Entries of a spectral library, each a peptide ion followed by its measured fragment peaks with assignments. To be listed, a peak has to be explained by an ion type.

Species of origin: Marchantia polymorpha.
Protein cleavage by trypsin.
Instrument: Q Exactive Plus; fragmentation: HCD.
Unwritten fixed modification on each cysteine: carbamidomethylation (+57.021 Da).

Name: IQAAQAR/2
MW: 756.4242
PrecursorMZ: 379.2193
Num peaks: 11
101.071 23 imm Q
112.087 8 imm R-NH3
158.092 9 y1-NH3
175.119 50 y1
225.123 10 b2-NH3
242.150 16 b2
246.155 16 y2
445.253 17 y4
516.289 100 y5
627.320 22 y6-NH3
644.348 32 y6
Reliability: 0.98

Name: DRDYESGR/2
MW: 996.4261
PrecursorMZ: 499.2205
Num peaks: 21
102.055 7 imm E
112.087 12 imm R-NH3
136.076 11 imm Y
158.092 16 y1-NH3
175.119 36 y1
215.112 7 y2-NH3
232.139 8 y2
255.111 10 b2-NH3
272.134 6 b2
319.172 21 y3
370.134 7 b3-NH3
387.159 10 b3
433.194 12 y7-NH3++
441.706 100 y7++
448.215 9 y4
490.212 18 parent-H2O++
490.703 24 parent-NH3++
611.278 19 y5
679.267 17 b5
726.304 23 y6
823.325 10 b7
Reliability: 0.99

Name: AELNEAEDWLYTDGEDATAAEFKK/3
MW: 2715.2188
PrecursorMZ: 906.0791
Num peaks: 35
102.055 15 imm E
129.102 10 y1-H2O
136.075 26 imm Y
147.112 9 y1
159.091 13 imm W
173.092 56 a2
201.086 100 b2
228.133 22 internal-LN
244.092 15 internal-NE
314.170 16 b3
315.129 9 internal-NEA
357.176 11 internal-ELN
411.187 10 b4-NH3
422.275 11 y3
428.212 11 b4
551.317 10 y4
557.255 12 b5
622.353 12 y5
691.821 11 y13++
693.390 11 y6
773.353 20 y14++
794.441 13 y7
829.898 16 y15++
865.479 15 y8
922.935 16 y16++
1044.974 17 y18++
1080.488 32 y19++
1145.008 15 y20++
1166.563 26 y11
1202.034 20 y21++
1258.573 9 y22++
1281.591 22 y12
1382.640 37 y13
1545.703 35 y14
1658.787 11 y15
Reliability: 0.99

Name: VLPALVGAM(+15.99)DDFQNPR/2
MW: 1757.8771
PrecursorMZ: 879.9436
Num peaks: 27
120.080 10 imm F
141.101 12 internal-PA-CO
169.097 65 internal-PA
175.119 20 y1
185.164 25 a2
213.159 18 b2
272.170 31 y2
282.180 89 internal-LPA
353.253 28 a4
381.248 55 b4
386.211 14 y3
494.333 21 b5
514.274 9 y4
593.400 13 b6
661.340 18 y5
741.867 14 y14-CH4SO++
773.867 78 y14++
776.363 12 y6
891.390 16 y7
1038.421 16 y8
1102.488 45 y10-CH4SO
1109.462 16 y9
1166.485 100 y10
1201.554 17 y11-CH4SO
1265.553 43 y11
1378.637 10 y12
1546.729 9 y14
Reliability: 0.99

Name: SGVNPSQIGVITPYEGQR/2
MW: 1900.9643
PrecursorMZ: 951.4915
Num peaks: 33
175.118 9 y1
199.107 5 internal-TP
214.118 9 internal-VN
244.129 15 b3
295.140 10 internal-PSQ-H2O
313.149 23 internal-PSQ
358.171 15 b4
360.197 14 y3
398.238 7 internal-QIGV
426.233 12 internal-PSQI
427.192 6 internal-NPSQ
438.197 6 b5-NH3
525.230 5 b6-NH3
542.255 5 b6
635.276 5 y5-NH3
652.303 5 y5
653.287 13 b7-NH3
670.313 15 b7
749.355 52 y6
764.392 5 y14-NH3++
766.368 7 b8-NH3
772.902 16 y14++
783.396 18 b8
850.401 48 y7
922.459 5 b10-NH3
939.483 8 b10
963.486 52 y8
1062.551 16 y9
1119.575 100 y10
1232.656 41 y11
1360.712 11 y12
1447.742 8 y13
1544.804 23 y14
Reliability: 0.99

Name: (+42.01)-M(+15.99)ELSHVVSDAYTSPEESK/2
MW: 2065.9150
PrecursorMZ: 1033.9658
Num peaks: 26
129.102 13 y1-H2O
147.112 17 y1
190.053 16 b1
234.145 22 y2
319.095 19 b2
363.182 13 y3
589.283 56 y5
656.266 26 b5
676.316 24 y6
691.338 15 b6-CH4SO
755.337 43 b6
774.862 24 y14++
777.355 23 y7
818.375 19 y15++
854.396 19 b7
940.418 13 y8
1001.965 100 parent-CH4SO++
1011.448 21 y9
1024.955 30 parent-H2O++
1056.458 18 b9
1109.507 18 b10-H2O
1127.496 15 b10
1213.510 41 y11
1312.585 55 y12
1411.637 19 y13
1548.687 15 y14
Reliability: 0.99